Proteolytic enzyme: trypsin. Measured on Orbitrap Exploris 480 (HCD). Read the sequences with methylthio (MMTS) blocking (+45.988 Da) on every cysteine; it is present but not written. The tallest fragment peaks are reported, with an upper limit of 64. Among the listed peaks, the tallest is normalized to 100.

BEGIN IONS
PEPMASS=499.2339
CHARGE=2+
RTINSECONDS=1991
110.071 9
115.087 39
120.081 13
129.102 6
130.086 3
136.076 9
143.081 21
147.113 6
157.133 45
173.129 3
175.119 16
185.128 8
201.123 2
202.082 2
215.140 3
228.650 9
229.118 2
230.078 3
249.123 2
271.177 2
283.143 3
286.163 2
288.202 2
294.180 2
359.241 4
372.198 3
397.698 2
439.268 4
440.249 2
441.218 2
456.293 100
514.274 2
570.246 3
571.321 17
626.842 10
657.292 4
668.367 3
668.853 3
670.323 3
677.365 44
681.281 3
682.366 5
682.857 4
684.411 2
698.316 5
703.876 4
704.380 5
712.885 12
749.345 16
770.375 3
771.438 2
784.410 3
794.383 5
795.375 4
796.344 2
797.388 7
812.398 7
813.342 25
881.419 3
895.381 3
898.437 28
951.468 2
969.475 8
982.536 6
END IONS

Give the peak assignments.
{"immonium F": 120.081, "y1-18": 129.102, "y1-17": 130.086, "y1": 147.113, "a2": 157.133, "b2": 185.128, "y2": 294.180, "y3": 441.218, "y5-17": 681.281, "y5": 698.316, "y6-64": 749.345, "y6": 813.342}

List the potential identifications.
1. AIDQEM[Oxidation]FK: fairly confident, 90%

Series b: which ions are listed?
b2.